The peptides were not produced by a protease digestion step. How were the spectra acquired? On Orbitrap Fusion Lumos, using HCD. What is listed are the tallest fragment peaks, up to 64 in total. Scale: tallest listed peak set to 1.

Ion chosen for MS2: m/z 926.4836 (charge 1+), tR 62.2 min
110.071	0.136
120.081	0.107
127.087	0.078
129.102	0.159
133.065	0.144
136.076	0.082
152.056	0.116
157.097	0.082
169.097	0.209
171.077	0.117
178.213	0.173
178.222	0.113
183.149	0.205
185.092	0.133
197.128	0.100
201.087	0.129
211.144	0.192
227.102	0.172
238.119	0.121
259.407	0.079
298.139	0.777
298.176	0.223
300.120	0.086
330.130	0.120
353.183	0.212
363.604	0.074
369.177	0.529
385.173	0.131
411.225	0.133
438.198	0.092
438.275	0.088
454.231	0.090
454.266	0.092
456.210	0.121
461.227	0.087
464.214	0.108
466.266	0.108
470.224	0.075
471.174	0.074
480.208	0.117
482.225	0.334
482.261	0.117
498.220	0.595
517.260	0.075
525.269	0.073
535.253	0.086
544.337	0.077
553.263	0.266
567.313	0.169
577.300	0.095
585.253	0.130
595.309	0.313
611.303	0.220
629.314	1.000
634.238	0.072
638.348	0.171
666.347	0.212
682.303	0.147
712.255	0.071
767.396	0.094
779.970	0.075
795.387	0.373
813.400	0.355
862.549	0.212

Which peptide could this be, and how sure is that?
LPSPAEAEL
P(correct): 99%

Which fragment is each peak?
{"y6": 629.314, "int PAE": 298.139, "int PAEAE": 498.220, "int PAEA": 369.177, "b8": 795.387, "y8": 813.400, "int PSPAE": 482.225, "b6": 595.309, "int PSPAEA": 553.263, "b3": 298.176, "y6-H2O": 611.303, "int PSPA": 353.183, "b7": 666.347, "a2": 183.149, "b2": 211.144, "a7": 638.348, "a6": 567.313, "int SPAE": 385.173, "int EAE": 330.130, "b5": 466.266, "b6-H2O": 577.300, "a8": 767.396, "a5": 438.275, "y4": 461.227}

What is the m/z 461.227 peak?
That peak, m/z 461.227, is y4: the last 4 residues (EAEL), charge 1+.

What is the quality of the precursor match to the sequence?
+0.7 ppm, based on a calculated m/z of 926.4829.